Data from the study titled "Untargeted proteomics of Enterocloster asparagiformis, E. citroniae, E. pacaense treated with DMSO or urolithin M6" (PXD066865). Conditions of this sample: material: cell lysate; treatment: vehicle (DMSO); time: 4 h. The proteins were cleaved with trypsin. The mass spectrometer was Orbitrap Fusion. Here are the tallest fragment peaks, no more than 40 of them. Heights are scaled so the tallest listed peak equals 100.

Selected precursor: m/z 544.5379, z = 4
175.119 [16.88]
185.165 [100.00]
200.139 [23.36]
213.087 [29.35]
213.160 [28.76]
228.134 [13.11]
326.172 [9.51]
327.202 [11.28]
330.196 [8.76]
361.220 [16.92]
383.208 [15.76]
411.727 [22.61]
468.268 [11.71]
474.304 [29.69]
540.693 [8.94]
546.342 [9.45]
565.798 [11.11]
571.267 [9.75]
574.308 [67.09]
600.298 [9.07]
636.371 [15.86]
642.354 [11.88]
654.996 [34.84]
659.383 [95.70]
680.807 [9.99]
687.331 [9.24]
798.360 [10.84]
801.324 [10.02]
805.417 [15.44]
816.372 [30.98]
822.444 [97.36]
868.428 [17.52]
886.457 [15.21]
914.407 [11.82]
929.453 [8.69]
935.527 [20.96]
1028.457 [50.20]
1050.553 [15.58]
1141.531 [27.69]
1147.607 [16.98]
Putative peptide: VINLDKESEPDIYNAIK(cm)R 75%; or another sequence or form 25%
Neutral mass: 2174.122 Da
Peak identities: y1 175.12; a2 185.17; int IN-CO 200.14; int PD 213.09; b2 213.16; int IN 228.13; int PDI 326.17; b3 327.20; y5^2 330.20; y2 361.22; y9^3 383.21; y6^2 411.73; y7^2 468.27; y3 474.30; y9-NH3^2 565.80; y9^2 574.31; y5-NH3 642.35; y16^3 655.00; y5 659.38; y6-NH3 805.42; y6 822.44; y14^2 868.43; y7 935.53; y8 1050.55; y9 1147.61